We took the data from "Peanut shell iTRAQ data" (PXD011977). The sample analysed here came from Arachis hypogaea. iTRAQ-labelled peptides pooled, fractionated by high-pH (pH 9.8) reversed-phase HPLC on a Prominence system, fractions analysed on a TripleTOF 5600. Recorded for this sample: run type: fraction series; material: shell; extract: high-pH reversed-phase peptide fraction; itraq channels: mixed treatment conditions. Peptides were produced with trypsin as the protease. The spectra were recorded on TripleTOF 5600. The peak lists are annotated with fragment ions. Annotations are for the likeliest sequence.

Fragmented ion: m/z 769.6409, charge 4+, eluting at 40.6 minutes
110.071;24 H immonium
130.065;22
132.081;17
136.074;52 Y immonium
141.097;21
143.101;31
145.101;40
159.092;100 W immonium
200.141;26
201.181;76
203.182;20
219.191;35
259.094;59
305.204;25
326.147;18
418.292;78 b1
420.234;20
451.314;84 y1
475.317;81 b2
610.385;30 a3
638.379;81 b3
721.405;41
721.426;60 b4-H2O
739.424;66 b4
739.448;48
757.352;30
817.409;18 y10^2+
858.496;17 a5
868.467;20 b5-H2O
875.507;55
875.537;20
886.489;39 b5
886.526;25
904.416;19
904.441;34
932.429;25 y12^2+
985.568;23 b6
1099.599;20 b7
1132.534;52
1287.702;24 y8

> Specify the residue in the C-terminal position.
K = lysine.

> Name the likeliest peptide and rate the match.
[iTRAQ8plex]-LGYTFVNIDDC[Carbamidomethyl]WAELHRDDK[iTRAQ8plex] (almost certain, 99%)

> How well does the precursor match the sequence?
The calculated value is m/z 769.6418, and the resulting error is -1.2 ppm.